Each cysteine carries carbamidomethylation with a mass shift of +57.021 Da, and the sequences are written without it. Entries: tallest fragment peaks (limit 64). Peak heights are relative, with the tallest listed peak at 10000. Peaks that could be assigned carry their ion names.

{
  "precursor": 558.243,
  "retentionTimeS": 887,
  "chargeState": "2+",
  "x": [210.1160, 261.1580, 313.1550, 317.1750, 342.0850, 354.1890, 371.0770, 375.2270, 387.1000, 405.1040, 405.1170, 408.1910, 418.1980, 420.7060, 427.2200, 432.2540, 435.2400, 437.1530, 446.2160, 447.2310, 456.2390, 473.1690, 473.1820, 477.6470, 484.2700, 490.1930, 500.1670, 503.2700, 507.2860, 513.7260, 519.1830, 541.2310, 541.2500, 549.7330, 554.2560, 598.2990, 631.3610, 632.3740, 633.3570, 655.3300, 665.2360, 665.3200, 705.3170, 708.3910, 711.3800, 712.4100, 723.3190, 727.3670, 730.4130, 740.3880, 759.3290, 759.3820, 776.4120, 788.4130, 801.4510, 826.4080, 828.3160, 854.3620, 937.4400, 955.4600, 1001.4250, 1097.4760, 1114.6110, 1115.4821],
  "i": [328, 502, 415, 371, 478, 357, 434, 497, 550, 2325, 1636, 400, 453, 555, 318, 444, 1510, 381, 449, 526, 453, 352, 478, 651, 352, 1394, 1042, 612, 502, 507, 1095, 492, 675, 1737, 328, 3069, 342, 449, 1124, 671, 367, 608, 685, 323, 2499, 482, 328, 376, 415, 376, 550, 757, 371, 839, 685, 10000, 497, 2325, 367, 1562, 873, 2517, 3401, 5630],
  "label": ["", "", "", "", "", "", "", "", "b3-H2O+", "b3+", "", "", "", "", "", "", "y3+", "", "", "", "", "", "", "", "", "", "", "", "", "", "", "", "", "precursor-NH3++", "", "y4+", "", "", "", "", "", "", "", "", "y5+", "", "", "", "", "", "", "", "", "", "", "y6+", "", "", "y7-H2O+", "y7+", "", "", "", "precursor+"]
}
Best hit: CEDIYYPR
Probability correct: 0.99
Modified residues: only the fixed ones; Calculated monoisotopic mass: 1114.4753 Da; Bonds covered: 5 of 7; Measured neutral mass: 1114.471 Da

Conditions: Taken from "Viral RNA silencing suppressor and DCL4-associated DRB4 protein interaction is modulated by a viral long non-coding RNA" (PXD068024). In terms of species, the sample is from Nicotiana benthamiana. The study searches for host protein partners of the beet necrotic yellow vein virus silencing suppressor p14 in Nicotiana benthamiana leaves. Partners were captured by anti-Flag immunoprecipitation of transiently expressed Flag-p14 (against untagged p14) and by TurboID proximity labelling of TurboID-EYFP-p14 (against TurboID-EYFP), three biological replicates per construct, followed by LC-MS/MS. Conditions of this sample: material: leaf; treatment: TurboID-EYFP-p14 (bait); extract: streptavidin enrichment of biotinylated proteins; dose: 200 µM biotin; time: 40 h post-infiltration plus 6 h biotin; method: timsTOF Pro 2, DDA. enzyme=trypsin.